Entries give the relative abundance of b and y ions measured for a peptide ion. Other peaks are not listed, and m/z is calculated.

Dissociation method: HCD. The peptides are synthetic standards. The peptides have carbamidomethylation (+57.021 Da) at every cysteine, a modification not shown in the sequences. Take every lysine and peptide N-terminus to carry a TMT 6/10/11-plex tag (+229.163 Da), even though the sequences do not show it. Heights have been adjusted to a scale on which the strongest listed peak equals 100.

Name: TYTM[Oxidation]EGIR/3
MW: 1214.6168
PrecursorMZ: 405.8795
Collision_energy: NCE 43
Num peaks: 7
175.1190 78 y1
288.2030 9 y2
345.2245 69 y3
474.2671 56 y4
494.2812 100 b2
595.3289 6 b3
621.3025 6 y5

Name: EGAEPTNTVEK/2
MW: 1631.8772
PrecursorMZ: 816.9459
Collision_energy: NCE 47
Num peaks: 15
359.2128 80 b1
376.2757 68 y1
416.2343 95 b2
487.2714 94 b3
505.3183 43 y2
604.3867 17 y3
616.3140 100 b4
705.4344 12 y4
713.3668 7 b5
814.4144 6 b6
819.4774 5 y5
920.5250 2 y6
928.4573 12 b7
1017.5778 8 y7
1029.5050 3 b8

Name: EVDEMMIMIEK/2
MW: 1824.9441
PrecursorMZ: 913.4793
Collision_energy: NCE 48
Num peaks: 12
359.2128 86 b1
376.2757 29 y1
458.2812 21 b2
505.3183 15 y2
573.3082 100 b3
618.4024 7 y3
702.3508 80 b4
749.4429 5 y4
833.3912 52 b5
862.5269 1 y5
964.4317 23 b6
1077.5157 5 b7

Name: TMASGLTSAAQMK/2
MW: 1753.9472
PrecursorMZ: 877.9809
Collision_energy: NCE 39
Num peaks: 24
331.2179 100 b1
376.2757 94 y1
462.2584 85 b2
507.3162 78 y2
533.2955 69 b3
620.3275 51 b4
635.3748 41 y3
677.3490 75 b5
706.4119 52 y4
777.4490 28 y5
790.4330 56 b6
864.4811 35 y6
891.4807 34 b7
965.5287 34 y7
978.5128 27 b8
1049.5498 33 b9
1078.6128 8 y8
1120.5870 26 b10
1135.6343 22 y9
1222.6663 28 y10
1248.6455 22 b11
1293.7034 18 y11
1379.6860 8 b12
1424.7439 13 y12

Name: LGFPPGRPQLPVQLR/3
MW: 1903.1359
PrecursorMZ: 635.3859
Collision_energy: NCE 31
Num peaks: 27
175.1190 62 y1
288.2030 7 y2
306.6950 5 y5++
343.2543 37 b1
400.2757 18 b2
416.2616 2 y3
475.7927 17 y8++
477.7898 100 b7++
515.3300 3 y4
547.3442 87 b3
582.3540 3 y10++
590.3455 17 b9++
612.3828 43 y5
630.8804 5 y11++
644.3969 7 b4
646.8875 42 b10++
679.4068 77 y12++
695.4139 5 b11++
725.4669 12 y6
744.9481 45 b12++
752.9410 18 y13++
781.4517 92 y14++
798.4711 8 b6
808.9774 80 b13++
853.5254 10 y7
865.5193 48 b14++
950.5782 97 y8

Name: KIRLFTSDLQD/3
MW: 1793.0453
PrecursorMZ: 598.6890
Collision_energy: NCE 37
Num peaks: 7
134.0448 5 y1
262.1034 2 y2
428.8103 1 b3++
609.4103 1 b6++
652.9264 3 b7++
710.4398 100 b8++
766.9819 6 b9++

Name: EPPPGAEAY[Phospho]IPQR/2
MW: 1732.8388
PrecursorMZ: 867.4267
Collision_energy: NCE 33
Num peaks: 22
175.1190 11 y1
359.2128 100 b1
400.2303 16 y3
456.2656 14 b2
513.3143 3 y4
553.3184 2 b3
591.2712 13 y10++
639.7975 46 y11++
688.3239 93 y12++
707.3926 1 b5
756.3440 2 y5
778.4297 2 b6
907.4723 3 b7
956.4237 1 y7
978.5094 1 b8
1027.4608 2 y8
1084.4823 5 y9
1181.5350 17 y10
1221.5391 3 b9
1334.6230 5 b10
1375.6406 34 y12
1559.7345 2 b12

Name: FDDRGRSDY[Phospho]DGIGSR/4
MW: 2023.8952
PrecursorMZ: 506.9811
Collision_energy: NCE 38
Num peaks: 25
175.1190 16 y1
262.1510 4 y2
319.1725 48 y3
326.1769 3 b6+++
377.2386 6 b1
382.2004 3 b4++
393.5299 21 b8+++
432.2565 6 y4
473.5439 21 y12+++
474.5398 5 b9+++
488.7617 1 b6++
489.2780 35 y5
492.2656 100 b2
511.8862 98 y13+++
512.8821 22 b10+++
531.8893 9 b11+++
588.5911 2 b13+++
589.7912 2 b8++
604.3049 6 y6
607.2925 8 b3
631.7617 5 y11++
768.8195 3 b10++
797.3303 5 b11++
847.3346 4 y7
1049.3936 1 y9

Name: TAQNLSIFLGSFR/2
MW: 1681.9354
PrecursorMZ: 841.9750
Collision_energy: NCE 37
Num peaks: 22
175.1190 100 y1
322.1874 15 y2
331.2179 100 b1
402.2550 69 b2
409.2194 8 y3
466.2408 31 y4
530.3136 62 b3
579.3250 23 y5
644.3565 85 b4
726.3933 38 y6
757.4406 69 b5
839.4774 23 y7
844.4726 100 b6
926.5094 69 y8
957.5566 69 b7
1039.5935 38 y9
1104.6251 62 b8
1153.6365 62 y10
1217.7091 23 b9
1274.7306 15 b10
1281.6949 54 y11
1352.7321 92 y12

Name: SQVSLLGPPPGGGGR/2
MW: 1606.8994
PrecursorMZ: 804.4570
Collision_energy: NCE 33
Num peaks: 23
175.1190 14 y1
232.1404 2 y2
289.1619 3 y3
317.2022 36 b1
346.1833 7 y4
403.2048 4 y5
445.2608 58 b2
500.2576 15 y6
544.3292 48 b3
597.3104 20 y7
631.3613 55 b4
694.3631 65 y8
744.4453 66 b5
751.3846 100 y9
857.5294 61 b6
864.4686 45 y10
914.5508 78 b7
977.5527 17 y11
1011.6036 5 b8
1064.5847 44 y12
1108.6564 2 b9
1163.6531 20 y13
1291.7117 11 y14

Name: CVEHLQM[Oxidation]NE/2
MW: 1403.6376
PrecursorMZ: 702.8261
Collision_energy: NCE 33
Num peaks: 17
148.0604 1 y1
262.1034 7 y2
378.1890 95 b4++
390.2009 9 b1
409.1388 16 y3
434.7310 42 b5++
489.2693 13 b2
498.7603 100 b6++
537.1973 4 y4
572.2781 32 b7++
618.3119 63 b3
629.2995 16 b8++
650.2814 2 y5
755.3708 87 b4
787.3403 3 y6
868.4548 43 b5
996.5134 19 b6